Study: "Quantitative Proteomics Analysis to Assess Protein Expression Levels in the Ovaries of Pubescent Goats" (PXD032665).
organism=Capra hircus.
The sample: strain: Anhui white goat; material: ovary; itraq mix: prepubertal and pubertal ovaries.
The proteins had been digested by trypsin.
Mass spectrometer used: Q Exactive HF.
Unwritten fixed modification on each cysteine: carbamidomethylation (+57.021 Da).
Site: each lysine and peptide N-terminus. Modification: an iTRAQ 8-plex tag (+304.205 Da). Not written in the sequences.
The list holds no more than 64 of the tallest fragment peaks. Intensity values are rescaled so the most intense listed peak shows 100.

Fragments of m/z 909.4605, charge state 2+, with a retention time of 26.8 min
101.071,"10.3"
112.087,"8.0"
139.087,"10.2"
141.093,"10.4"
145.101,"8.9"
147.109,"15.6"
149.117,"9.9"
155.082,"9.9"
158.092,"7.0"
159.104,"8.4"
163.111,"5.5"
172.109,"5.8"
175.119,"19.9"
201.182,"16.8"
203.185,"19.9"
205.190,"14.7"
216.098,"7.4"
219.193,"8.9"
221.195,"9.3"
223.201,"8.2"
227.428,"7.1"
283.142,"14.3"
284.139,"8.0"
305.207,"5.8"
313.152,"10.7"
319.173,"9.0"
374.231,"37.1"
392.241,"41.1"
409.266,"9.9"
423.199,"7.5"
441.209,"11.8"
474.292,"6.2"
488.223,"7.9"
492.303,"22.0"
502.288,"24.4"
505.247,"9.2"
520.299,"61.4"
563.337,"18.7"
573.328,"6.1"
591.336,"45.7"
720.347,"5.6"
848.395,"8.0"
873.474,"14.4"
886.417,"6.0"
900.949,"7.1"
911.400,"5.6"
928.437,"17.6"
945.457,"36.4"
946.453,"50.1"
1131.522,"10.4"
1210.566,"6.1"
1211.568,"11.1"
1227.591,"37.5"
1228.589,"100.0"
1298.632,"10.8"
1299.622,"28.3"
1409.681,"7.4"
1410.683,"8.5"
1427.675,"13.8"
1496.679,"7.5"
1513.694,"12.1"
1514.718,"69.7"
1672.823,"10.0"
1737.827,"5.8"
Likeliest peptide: SQAPGQPGASQWGSR [confident, 99%]
Modified residues: only the fixed ones
Precursor mass error: -3.2 ppm
Explained intensity: 46%
Bond coverage: 9 of 14
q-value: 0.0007
Neutral mass: 1816.906 Da
Order not fixed by the main ion series: P4-Q6, G8-A9, S10-Q11, G13-S14
Peak annotations: imm. Q = 101.07, imm. R-NH3 = 112.09, y1-NH3 = 158.09, y1 = 175.12, int(GAS) = 216.10, int(PGQ) = 283.14, int(PGAS) = 313.15, y3 = 319.17, b1 = 392.24, int(PGASQ) = 441.21, y4-NH3 = 488.22, a2 = 492.30, b2-H2O = 502.29, y4 = 505.25, b2 = 520.30, a3 = 563.34, b3-H2O = 573.33, b3 = 591.34, y6 = 720.35, y8 = 848.40, b6 = 873.47, precursor-NH3++ = 900.95, y9-NH3 = 928.44, y9 = 945.46, y12-NH3 = 1210.57, y12 = 1227.59, y13 = 1298.63, y14-NH3 = 1409.68, y14-NH3 iso1 = 1410.68